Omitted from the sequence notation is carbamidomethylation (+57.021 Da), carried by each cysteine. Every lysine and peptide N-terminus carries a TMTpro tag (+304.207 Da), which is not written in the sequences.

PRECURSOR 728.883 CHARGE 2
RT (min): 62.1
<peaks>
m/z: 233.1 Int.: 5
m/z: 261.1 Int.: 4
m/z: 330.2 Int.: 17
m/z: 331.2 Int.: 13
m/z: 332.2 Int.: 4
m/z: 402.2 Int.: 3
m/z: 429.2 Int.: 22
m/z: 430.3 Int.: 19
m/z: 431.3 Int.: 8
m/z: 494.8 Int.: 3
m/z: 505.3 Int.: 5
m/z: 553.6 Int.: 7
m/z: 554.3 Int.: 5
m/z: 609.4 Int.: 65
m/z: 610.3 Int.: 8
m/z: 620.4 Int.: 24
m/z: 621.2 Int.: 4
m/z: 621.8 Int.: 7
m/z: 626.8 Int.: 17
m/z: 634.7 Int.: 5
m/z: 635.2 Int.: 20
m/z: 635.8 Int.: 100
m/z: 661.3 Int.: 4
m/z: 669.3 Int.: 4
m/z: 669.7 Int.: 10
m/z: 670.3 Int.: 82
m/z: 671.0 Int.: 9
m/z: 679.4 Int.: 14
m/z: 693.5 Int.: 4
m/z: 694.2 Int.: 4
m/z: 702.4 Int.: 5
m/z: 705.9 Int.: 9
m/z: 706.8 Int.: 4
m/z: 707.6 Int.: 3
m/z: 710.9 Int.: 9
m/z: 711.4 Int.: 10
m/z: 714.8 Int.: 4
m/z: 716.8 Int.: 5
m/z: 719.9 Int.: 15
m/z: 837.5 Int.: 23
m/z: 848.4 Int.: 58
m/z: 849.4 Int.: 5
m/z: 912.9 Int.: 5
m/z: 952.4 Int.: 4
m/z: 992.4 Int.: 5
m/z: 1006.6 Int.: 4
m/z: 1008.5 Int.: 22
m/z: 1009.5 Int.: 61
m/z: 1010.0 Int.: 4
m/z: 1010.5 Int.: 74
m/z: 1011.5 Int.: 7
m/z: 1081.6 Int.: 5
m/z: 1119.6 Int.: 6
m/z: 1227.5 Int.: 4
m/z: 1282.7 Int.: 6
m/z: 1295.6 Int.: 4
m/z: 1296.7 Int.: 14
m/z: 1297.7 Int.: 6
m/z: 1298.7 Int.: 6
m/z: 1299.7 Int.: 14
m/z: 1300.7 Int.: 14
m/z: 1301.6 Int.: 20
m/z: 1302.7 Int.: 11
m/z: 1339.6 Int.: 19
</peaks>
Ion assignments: 609.4 y5+, 837.5 y7+, 952.4 y8+, 1081.6 y9+, 505.3 b2+, 620.4 b3+, 848.4 b5+, 1006.6 b7+, 1119.6 b8+, 1282.7 b9+, 719.9 p-H2O++, 610.3 y5+ isotope, 621.2 b3+ isotope, 849.4 b5+ isotope
Candidate sequences:
* AEDLDTGLYR [0.99]
Molecular formula: C57[13C]7H102N14[15N]2O22
Intensity explained: 24%
Cleavages seen: 7 of 9
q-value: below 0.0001
Source protein: Adenylate cyclase (KY5_4103c, A0A291QBN7)
Position in protein: 107-116
Precursor neutral mass: 1455.751 Da

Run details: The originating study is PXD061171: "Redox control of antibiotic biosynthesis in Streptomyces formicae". The sample was obtained from Streptomyces formicae. The sample: material: whole-cell biomass; medium: SFM agar; time: 5 days growth. Proteolysis was carried out with trypsin. Run on Orbitrap Eclipse, fragmented with CID. Low-resolution MS/MS; allow 0.5 m/z on fragment masses.